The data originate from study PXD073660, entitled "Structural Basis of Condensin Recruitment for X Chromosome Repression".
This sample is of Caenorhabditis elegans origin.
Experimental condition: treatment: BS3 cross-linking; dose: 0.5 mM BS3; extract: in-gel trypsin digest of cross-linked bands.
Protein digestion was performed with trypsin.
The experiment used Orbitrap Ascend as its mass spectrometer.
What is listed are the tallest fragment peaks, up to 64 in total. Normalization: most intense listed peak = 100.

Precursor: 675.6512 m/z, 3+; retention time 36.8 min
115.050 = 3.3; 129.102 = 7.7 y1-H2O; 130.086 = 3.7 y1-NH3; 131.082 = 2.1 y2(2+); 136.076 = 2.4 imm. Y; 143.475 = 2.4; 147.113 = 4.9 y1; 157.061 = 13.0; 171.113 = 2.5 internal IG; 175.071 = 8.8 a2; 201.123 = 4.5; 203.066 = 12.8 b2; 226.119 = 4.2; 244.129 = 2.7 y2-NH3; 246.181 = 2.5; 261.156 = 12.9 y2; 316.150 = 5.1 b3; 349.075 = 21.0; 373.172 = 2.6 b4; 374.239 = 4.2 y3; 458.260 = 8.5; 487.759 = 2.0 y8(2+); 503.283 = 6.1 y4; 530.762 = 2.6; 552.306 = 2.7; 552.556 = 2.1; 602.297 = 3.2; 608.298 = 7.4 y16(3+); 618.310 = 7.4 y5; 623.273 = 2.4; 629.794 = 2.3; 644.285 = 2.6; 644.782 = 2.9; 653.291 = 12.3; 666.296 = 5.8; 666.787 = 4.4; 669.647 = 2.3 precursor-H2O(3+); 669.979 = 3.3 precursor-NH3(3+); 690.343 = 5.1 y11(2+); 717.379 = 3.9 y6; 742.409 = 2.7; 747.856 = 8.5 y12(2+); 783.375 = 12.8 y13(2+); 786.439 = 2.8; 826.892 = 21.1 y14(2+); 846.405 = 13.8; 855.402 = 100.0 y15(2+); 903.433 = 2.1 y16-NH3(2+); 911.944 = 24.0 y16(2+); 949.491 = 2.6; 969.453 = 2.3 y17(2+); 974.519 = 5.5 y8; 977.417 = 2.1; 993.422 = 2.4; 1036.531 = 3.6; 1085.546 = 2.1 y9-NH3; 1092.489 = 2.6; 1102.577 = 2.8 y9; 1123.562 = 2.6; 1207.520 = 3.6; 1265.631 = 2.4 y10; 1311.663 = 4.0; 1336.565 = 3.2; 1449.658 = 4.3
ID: SDIGSADNYQKEVDEINK (confidence 99%)
Monoisotopic mass: 2023.9334 Da | Share of listed intensity explained: 66% | Bonds covered: 16 of 17 | Protein's organism: Caenorhabditis elegans | Order not fixed by the main ion series: K11-E12